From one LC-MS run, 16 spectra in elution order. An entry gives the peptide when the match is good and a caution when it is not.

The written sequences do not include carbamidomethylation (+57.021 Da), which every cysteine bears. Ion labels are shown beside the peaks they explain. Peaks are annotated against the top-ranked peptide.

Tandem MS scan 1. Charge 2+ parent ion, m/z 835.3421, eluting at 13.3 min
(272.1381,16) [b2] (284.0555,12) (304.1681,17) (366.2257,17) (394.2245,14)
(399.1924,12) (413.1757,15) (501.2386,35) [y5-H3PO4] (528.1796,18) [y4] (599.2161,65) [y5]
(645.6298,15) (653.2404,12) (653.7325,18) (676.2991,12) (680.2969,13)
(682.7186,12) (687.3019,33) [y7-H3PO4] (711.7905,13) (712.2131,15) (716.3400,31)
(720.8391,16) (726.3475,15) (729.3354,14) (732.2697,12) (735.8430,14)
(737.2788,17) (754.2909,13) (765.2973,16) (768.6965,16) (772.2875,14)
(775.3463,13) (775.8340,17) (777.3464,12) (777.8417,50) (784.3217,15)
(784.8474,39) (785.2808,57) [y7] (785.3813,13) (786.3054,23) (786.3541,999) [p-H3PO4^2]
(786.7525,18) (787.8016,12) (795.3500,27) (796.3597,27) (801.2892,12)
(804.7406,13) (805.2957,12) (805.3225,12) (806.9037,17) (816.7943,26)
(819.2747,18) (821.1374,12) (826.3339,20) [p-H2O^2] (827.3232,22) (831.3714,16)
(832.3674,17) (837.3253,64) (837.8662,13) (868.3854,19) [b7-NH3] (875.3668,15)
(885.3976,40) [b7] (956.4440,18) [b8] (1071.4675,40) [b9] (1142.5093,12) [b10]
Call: RDLQEQDADAGS[Phospho]ER
Probability correct: 55%
Alternative assignments: something else, probability 45%

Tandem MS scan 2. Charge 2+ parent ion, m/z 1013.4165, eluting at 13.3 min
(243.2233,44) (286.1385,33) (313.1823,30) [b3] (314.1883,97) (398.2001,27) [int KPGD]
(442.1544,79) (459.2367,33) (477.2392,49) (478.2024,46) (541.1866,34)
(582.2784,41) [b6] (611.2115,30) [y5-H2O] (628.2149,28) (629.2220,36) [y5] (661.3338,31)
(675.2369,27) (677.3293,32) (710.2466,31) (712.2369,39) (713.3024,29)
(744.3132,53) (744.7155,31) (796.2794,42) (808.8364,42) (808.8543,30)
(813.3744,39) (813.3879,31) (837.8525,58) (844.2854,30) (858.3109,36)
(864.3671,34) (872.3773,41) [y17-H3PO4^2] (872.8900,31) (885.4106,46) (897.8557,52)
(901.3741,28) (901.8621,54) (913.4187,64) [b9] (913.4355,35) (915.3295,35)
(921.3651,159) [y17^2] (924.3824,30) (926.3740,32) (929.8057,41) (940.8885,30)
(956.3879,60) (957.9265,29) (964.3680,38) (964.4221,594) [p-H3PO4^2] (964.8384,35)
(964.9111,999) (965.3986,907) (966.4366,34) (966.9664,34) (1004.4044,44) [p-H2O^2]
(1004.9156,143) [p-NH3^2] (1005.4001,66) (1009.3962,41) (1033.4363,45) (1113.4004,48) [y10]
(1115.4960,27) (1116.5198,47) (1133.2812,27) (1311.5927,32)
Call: SPKPGDETTPQGDSADES[Phospho]K
Probability correct: 20%
Alternative assignments: SPKPGDETTPQGDS[Phospho]ADESK, probability 5%; something else, probability 75%
The fragments leave the site open.

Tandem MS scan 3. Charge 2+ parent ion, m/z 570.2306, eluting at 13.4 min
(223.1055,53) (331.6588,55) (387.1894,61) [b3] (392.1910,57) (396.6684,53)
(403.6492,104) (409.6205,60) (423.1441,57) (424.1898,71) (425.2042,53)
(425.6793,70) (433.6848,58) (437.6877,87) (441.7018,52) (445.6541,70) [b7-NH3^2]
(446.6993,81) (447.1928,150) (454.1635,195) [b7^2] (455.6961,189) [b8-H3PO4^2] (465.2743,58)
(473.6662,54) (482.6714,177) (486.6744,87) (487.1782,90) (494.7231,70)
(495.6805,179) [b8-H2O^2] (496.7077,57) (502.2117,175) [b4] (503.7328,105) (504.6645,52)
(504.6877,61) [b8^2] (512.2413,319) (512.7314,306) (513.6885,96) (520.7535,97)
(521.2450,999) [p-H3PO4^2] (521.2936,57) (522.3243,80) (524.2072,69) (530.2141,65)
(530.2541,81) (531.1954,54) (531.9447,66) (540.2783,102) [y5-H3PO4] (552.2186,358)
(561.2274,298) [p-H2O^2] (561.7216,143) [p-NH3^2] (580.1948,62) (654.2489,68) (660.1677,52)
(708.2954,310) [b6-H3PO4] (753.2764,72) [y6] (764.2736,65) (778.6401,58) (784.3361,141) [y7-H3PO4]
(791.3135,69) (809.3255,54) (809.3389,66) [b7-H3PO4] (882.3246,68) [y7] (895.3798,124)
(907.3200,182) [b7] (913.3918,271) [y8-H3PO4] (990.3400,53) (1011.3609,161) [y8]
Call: KEEDS[Phospho]HTTL
Probability correct: 90%
Alternative assignments: KEEDSHT[Phospho]TL, probability 5%
The fragments leave the site open.

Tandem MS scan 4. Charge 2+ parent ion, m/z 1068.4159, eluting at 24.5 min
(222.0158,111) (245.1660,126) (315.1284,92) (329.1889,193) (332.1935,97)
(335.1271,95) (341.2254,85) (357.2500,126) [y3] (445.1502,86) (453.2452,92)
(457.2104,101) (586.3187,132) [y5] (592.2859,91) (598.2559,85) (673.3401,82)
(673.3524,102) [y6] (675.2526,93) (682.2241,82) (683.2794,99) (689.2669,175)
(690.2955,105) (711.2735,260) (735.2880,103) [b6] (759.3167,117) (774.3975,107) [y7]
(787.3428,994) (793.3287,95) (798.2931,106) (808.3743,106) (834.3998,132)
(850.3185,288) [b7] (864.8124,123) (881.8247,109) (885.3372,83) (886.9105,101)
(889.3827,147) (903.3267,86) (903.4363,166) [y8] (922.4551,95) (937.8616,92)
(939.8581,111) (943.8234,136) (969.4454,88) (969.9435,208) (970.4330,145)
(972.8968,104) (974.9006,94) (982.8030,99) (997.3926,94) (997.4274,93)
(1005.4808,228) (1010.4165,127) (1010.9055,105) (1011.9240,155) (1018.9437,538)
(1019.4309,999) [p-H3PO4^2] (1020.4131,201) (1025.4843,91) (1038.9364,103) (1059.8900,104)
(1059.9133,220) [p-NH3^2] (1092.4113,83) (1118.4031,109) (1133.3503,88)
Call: FDNKDDDS[Phospho]DTETSNDLPK
Probability correct: 65%
Alternative assignments: FDNKDDDSDT[Phospho]ETSNDLPK, probability 20%; something else, probability 15%
The fragments leave the site open.

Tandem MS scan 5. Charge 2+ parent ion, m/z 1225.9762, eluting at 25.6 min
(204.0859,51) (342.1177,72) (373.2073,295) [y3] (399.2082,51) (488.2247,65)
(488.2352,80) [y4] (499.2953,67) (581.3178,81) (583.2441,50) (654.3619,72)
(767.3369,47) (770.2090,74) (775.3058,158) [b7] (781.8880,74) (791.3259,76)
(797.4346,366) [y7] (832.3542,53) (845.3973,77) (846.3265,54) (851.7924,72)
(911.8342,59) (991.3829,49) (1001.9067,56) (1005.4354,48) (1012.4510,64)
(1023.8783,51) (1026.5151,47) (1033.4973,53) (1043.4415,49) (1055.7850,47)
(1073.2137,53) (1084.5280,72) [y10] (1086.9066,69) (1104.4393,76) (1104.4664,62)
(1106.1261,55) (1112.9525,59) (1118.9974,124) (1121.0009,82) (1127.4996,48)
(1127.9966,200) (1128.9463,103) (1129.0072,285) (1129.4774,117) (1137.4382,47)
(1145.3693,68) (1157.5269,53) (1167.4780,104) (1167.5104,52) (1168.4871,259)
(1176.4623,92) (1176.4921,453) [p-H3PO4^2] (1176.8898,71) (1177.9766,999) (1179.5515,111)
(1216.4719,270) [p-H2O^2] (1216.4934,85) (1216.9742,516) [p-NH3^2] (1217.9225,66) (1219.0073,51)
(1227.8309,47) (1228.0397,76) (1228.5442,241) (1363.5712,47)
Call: EGDSEKES[Phospho]EKS[Phospho]DGDPIVDPEK selected as M+1
Probability correct: 45%
Alternative assignments: something else, probability 55%

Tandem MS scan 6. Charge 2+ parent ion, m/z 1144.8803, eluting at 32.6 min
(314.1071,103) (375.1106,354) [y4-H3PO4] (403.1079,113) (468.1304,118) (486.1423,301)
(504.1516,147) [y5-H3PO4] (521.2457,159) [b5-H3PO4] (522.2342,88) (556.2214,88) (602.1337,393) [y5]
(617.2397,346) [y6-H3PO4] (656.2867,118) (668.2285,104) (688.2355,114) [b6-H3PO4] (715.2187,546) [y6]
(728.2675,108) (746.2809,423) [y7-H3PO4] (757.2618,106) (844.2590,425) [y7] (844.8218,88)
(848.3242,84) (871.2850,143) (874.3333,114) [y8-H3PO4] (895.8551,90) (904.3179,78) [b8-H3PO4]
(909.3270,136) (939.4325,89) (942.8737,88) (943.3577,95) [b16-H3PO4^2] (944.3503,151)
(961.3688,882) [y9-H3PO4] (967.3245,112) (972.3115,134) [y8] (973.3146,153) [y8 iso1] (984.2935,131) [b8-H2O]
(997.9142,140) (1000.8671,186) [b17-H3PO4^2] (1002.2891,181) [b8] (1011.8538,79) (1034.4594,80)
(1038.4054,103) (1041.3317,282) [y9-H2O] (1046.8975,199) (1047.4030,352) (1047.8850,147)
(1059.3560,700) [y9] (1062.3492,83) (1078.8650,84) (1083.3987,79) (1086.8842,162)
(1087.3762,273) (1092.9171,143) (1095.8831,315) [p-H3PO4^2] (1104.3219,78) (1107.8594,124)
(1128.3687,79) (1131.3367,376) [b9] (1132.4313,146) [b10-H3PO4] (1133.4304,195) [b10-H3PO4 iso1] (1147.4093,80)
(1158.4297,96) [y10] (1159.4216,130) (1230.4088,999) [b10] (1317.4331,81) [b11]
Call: IHSNS[Phospho]S[Phospho]SEEVSQELES[Phospho]DDG
Probability correct: 35%
Alternative assignments: IHS[Phospho]NSS[Phospho]SEEVSQELES[Phospho]DDG, probability 30%; IHSNS[Phospho]SS[Phospho]EEVSQELES[Phospho]DDG, probability 10%; IHS[Phospho]NSSS[Phospho]EEVSQELES[Phospho]DDG, probability 10%
The fragments leave the site open.

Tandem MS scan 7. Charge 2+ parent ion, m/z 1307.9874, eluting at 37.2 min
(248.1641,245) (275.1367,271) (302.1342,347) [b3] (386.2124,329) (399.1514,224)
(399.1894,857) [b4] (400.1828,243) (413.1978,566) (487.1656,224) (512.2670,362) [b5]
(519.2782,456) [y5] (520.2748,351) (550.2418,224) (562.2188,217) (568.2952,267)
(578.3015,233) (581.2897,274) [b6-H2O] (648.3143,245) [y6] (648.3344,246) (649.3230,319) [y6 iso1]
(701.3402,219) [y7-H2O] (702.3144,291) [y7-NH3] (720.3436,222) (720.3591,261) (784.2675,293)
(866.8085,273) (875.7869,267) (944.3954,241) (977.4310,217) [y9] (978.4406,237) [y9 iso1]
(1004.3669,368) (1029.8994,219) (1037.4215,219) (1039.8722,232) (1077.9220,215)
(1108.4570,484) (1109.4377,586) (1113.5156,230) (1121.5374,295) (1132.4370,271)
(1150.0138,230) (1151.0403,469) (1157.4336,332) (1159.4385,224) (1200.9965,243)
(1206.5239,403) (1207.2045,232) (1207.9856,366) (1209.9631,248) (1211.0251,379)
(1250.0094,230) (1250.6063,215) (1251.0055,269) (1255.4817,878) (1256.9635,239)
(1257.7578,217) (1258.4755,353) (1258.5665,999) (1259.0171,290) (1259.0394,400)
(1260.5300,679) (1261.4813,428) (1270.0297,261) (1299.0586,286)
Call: VSDPISTSES[Phospho]S[Phospho]EEEEEAEAETAK selected as M+1
Probability correct: 15%
Alternative assignments: VSDPIS[Phospho]TSESS[Phospho]EEEEEAEAETAK selected as M+1, probability 10%; VSDPISTS[Phospho]ESS[Phospho]EEEEEAEAETAK selected as M+1, probability 10%; VSDPIS[Phospho]TSES[Phospho]SEEEEEAEAETAK selected as M+1, probability 10%; something else, probability 55%
The fragments leave the site open.

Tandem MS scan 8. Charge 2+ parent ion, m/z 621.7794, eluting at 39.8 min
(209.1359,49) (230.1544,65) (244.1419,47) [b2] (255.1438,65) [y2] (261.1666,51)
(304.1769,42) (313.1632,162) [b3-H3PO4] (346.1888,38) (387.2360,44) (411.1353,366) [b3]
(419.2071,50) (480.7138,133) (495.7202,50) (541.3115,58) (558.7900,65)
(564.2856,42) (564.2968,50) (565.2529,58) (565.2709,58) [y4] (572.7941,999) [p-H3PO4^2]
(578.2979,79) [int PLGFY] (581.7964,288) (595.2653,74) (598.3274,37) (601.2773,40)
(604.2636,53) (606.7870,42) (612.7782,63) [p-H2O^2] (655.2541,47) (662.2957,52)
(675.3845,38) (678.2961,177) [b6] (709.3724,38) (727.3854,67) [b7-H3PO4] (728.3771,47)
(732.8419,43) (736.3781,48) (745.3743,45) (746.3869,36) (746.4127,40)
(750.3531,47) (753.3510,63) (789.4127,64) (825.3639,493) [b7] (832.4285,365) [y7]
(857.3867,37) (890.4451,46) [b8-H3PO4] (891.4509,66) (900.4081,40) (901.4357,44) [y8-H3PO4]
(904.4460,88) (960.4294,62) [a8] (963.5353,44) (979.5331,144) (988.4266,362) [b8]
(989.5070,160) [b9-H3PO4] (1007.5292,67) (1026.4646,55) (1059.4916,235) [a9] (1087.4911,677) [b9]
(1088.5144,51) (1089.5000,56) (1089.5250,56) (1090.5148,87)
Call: SRS[Phospho]PLGFYVH
Probability correct: 98%

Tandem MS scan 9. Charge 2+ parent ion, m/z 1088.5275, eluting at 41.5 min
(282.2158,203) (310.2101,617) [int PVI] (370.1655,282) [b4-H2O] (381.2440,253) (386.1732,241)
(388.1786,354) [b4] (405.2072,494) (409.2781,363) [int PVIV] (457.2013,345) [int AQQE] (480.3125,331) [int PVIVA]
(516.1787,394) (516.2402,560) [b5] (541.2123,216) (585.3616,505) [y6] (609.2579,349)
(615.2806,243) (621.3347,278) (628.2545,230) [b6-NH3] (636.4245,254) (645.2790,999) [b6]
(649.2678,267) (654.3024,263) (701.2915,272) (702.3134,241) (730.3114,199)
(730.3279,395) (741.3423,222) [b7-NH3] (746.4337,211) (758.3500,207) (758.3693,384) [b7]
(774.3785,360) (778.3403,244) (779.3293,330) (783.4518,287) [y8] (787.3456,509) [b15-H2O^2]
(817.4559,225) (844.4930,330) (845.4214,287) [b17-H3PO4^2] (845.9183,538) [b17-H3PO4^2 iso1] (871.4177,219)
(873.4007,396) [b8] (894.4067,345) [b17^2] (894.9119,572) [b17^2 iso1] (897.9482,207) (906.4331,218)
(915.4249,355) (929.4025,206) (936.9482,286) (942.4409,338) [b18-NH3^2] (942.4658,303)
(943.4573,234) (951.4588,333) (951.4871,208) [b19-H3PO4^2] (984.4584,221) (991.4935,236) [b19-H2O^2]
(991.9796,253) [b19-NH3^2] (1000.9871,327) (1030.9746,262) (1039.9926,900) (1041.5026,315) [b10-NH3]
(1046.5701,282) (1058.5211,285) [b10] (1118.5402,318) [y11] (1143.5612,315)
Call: STAQQELDGKPAS[Phospho]PTPVIVAS
Probability correct: 98%

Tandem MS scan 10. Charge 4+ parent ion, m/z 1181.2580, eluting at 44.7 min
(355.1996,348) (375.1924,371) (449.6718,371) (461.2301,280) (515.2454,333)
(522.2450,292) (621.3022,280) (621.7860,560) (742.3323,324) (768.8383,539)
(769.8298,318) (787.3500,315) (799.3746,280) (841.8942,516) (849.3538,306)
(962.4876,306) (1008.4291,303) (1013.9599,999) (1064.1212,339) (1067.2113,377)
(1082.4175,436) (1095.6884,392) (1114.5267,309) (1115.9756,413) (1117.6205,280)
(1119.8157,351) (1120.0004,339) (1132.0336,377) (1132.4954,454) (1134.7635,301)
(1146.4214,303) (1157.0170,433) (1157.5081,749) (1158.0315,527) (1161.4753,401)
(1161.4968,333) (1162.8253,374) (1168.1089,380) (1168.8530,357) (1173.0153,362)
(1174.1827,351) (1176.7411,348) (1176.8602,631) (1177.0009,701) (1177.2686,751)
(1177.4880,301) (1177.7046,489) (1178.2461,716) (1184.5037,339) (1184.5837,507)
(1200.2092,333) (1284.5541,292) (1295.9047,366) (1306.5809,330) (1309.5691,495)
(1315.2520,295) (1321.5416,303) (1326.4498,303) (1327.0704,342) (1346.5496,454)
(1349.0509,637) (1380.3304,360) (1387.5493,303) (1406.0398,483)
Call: no reliable match

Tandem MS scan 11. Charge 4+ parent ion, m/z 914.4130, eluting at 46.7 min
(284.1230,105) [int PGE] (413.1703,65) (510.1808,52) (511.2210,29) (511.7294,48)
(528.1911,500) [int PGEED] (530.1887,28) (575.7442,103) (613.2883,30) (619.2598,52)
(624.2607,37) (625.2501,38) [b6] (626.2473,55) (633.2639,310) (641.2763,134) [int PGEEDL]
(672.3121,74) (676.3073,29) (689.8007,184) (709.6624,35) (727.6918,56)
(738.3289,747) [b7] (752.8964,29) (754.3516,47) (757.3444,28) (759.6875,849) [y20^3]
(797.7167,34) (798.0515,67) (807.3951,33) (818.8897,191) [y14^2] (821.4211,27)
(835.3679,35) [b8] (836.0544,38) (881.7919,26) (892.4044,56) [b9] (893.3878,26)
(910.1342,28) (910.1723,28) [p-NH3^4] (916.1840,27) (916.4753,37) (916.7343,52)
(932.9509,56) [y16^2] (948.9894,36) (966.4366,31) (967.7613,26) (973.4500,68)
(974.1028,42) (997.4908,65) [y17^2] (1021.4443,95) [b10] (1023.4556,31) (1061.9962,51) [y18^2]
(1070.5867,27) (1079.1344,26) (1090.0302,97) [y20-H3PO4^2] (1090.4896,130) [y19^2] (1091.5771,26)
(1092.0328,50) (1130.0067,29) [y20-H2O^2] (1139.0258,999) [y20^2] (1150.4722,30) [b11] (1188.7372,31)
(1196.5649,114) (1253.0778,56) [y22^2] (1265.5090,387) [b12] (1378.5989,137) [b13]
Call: PPGEEDLPGEEDLPGEEDLPEVKPKSEEEGS[Phospho]LK
Probability correct: 55%
Alternative assignments: PPGEEDLPGEEDLPGEEDLPEVKPKS[Phospho]EEEGSLK, probability 35%
The fragments leave the site open.

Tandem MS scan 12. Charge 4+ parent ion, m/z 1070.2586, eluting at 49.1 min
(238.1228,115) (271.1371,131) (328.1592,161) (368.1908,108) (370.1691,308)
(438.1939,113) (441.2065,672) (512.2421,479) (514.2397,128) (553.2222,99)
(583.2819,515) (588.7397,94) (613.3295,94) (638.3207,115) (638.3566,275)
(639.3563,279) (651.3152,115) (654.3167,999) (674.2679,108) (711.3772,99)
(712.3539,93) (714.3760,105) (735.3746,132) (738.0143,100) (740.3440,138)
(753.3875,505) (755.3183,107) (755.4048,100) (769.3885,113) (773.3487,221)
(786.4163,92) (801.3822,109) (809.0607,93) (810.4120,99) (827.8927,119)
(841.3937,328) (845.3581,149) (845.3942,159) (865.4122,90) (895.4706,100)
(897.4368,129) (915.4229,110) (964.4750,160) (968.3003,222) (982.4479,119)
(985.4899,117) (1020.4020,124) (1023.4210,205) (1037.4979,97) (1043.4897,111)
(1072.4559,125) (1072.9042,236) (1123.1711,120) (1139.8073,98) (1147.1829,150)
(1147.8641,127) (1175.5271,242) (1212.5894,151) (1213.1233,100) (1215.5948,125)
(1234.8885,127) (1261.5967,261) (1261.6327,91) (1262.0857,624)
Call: none found

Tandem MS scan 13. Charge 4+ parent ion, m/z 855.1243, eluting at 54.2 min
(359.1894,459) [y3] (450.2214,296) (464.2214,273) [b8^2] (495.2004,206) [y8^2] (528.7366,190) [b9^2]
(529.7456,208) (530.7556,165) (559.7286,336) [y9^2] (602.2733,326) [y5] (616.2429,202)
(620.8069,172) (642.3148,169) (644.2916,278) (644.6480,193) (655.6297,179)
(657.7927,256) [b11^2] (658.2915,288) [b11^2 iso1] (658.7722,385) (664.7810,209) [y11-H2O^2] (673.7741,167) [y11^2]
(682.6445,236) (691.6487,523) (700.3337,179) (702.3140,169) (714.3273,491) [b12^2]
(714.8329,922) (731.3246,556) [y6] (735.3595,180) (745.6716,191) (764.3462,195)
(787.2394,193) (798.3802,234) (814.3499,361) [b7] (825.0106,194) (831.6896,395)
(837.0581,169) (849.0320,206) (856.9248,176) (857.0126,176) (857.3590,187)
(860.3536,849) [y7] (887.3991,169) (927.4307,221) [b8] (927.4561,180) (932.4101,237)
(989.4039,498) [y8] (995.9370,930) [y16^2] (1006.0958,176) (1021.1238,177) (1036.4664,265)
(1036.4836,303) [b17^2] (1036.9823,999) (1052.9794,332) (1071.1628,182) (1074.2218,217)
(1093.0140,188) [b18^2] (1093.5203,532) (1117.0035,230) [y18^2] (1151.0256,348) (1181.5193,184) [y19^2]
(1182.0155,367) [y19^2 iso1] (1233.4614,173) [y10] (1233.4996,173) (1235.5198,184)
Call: MTHPEFAIEEELPRT[Phospho]PLLDEEEEENPDK
Probability correct: 99%

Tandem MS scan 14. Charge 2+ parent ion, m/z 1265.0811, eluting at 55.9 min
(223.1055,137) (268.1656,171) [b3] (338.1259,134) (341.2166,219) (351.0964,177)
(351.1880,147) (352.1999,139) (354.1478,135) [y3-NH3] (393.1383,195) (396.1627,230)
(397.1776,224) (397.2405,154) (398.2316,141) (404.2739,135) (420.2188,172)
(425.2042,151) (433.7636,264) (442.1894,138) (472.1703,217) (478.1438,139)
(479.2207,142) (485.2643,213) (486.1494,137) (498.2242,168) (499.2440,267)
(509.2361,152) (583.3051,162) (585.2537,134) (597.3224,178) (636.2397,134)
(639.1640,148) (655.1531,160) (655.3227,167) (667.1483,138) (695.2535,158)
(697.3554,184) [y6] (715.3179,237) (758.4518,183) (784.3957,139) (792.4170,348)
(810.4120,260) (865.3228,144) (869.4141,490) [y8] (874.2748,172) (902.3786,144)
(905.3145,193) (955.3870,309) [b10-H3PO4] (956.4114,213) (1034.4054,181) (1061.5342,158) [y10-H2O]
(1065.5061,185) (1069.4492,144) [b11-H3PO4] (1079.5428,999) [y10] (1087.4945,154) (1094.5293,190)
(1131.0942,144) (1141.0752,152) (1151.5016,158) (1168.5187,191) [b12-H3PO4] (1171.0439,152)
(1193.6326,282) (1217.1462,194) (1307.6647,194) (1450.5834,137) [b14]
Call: GPLTS[Phospho]GSDEENVALPLGDNVLTHN
Probability correct: 30%
Alternative assignments: GPLT[Phospho]SGSDEENVALPLGDNVLTHN, probability 20%; GPLTSGS[Phospho]DEENVALPLGDNVLTHN, probability 20%; something else, probability 30%
The fragments leave the site open.

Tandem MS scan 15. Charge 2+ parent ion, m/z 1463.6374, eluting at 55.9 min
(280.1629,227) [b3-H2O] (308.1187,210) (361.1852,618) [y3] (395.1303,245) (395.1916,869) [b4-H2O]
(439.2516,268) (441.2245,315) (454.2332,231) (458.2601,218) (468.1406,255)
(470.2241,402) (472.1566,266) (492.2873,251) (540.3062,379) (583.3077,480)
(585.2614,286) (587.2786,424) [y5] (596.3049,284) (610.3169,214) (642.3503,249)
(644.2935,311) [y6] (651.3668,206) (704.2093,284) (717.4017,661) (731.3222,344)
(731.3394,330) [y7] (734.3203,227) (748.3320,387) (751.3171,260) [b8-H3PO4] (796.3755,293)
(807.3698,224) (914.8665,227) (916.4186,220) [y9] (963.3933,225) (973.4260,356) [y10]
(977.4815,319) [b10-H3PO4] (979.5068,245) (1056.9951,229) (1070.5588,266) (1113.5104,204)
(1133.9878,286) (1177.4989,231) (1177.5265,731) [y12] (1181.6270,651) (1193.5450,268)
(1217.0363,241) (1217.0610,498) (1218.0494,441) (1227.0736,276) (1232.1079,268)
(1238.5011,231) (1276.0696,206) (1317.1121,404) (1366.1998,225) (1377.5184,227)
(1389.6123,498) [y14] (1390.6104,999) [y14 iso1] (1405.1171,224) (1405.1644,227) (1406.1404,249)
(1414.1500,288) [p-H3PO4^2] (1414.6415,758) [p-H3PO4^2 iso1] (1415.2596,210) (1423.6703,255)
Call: SPLDPDS[Phospho]GLLSCTLPN[Deamidated]GFGGQSGPEGER selected as M+1
Probability correct: 70%
Alternative assignments: S[Phospho]PLDPDSGLLSCTLPNGFGGQSGPEGER selected as M+2, probability 20%

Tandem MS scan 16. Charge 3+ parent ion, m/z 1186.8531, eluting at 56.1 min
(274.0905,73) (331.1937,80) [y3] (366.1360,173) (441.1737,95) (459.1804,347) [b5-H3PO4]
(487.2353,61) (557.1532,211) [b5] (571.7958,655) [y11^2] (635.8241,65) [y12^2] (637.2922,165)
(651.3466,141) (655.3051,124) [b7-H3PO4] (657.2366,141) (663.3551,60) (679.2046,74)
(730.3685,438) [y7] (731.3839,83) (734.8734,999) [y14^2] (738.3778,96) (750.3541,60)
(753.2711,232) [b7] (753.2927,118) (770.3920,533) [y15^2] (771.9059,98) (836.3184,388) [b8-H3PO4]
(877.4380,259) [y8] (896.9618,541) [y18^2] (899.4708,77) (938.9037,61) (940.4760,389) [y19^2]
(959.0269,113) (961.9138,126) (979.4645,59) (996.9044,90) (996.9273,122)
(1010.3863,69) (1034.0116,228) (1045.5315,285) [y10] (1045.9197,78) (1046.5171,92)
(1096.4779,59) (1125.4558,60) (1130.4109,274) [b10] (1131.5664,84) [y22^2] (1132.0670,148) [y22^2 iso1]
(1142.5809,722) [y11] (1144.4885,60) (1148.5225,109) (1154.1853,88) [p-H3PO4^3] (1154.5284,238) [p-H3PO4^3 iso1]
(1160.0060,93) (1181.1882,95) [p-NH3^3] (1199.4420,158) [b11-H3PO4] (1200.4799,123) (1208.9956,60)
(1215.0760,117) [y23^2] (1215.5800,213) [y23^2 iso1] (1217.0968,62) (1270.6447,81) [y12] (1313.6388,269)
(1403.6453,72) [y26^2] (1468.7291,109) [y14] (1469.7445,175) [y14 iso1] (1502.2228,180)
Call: S[Phospho]SSSQPVT[Phospho]PVS[Phospho]PVWSPGVAPTQPPAFPTSNPSK
Probability correct: 40%
Alternative assignments: SSSS[Phospho]QPVT[Phospho]PVS[Phospho]PVWSPGVAPTQPPAFPTSNPSK, probability 20%; SS[Phospho]SSQPVT[Phospho]PVS[Phospho]PVWSPGVAPTQPPAFPTSNPSK, probability 15%; SSS[Phospho]SQPVT[Phospho]PVS[Phospho]PVWSPGVAPTQPPAFPTSNPSK, probability 15%; something else, probability 10%
The fragments leave the site open.

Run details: The biological material was derived from Homo sapiens. Cleaved with trypsin. MS used: autoflex.